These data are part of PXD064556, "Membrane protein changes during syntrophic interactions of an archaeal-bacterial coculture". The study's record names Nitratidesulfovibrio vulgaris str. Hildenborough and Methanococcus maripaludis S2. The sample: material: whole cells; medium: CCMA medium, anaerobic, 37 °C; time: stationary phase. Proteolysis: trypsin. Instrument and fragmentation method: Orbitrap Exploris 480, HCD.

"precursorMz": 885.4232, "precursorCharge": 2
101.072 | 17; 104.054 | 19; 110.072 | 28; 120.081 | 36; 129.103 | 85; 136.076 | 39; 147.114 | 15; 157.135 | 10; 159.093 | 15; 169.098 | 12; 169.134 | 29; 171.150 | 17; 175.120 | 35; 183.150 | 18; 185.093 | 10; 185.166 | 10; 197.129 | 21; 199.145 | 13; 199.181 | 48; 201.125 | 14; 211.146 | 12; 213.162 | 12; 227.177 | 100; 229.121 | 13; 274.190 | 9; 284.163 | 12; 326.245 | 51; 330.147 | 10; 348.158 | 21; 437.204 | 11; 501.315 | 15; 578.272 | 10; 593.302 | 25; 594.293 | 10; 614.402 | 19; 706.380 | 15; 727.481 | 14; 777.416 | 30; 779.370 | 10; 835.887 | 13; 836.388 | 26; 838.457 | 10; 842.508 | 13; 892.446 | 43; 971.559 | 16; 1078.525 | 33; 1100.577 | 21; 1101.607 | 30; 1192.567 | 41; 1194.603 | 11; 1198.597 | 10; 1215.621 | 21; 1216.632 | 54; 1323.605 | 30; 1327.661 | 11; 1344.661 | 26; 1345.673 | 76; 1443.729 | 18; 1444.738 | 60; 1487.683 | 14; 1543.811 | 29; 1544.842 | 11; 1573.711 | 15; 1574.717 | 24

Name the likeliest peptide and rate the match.
VPSYMNWDALGVMMR
Posterior probability: 99%

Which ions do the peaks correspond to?
- imm. M, 104.05
- imm. Y, 136.08
- imm. W, 159.09
- a2, 169.13
- y1, 175.12
- b2, 197.13
- b3, 284.16
- int PSY-H2O, 330.15
- int PSY, 348.16
- y3, 437.20
- b5, 578.27
- y5, 593.30
- y6, 706.38
- y7, 777.42
- y14^2, 835.89
- y14^2 M+1, 836.39
- y8, 892.45
- y9, 1078.53
- y10, 1192.57
- y11, 1323.61
- y13, 1573.71
- y13 M+1, 1574.72
Likely also present: ILVVEDEEDILNLVR [z=2] - b2 227.18, y2 274.19, b3 326.25, y4 501.32, y5 614.40, y8 971.56